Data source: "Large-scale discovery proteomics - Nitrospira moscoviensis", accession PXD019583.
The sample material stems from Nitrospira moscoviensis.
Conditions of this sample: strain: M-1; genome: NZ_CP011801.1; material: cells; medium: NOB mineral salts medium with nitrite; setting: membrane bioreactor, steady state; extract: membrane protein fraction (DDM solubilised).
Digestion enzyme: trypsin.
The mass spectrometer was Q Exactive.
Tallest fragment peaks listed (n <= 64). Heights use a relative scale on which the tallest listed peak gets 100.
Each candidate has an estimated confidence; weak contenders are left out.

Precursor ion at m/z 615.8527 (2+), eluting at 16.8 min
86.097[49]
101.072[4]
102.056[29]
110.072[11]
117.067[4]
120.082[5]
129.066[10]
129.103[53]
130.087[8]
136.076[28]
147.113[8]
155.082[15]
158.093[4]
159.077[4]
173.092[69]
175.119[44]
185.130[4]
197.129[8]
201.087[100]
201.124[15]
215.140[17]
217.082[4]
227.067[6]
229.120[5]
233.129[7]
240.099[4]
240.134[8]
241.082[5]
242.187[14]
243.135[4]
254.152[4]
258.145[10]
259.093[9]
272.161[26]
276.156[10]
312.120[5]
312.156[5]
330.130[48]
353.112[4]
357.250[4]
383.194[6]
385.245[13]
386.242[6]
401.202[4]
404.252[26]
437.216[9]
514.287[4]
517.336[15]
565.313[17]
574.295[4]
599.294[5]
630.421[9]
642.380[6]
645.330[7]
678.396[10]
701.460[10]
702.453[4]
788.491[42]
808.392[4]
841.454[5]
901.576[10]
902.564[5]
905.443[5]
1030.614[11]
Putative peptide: AEEISAIIKEK [0.99]
Calculated monoisotopic mass: 1229.6867 Da | Error: +3.4 ppm | Bond coverage: 9 of 10 | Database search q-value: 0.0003 | Protein: ATP synthase subunit alpha (atpA, A0A0K2G725) | Position in protein: 5-15 | Order taken from the database: A1-E2
Peak assignments: 86.097 -> immonium L/I | 102.056 -> immonium E | 129.103 -> y1-H2O | 130.087 -> y1-NH3 | 147.113 -> y1 | 159.077 -> int SA | 173.092 -> a2 | 185.130 -> int AI | 201.087 -> b2 | 201.124 -> int IS | 215.140 -> int EI-CO | 241.082 -> int EE-H2O | 242.187 -> int IK | 243.135 -> int EI | 254.152 -> int ISA-H2O | 258.145 -> y2-H2O | 259.093 -> int EE | 272.161 -> int ISA | 276.156 -> y2 | 312.120 -> b3-H2O | 330.130 -> b3 | 385.245 -> int ISAI | 386.242 -> y3-H2O | 401.202 -> int EISA | 404.252 -> y3 | 517.336 -> y4 | 630.421 -> y5 | 701.460 -> y6 | 788.491 -> y7 | 901.576 -> y8 | 1030.614 -> y9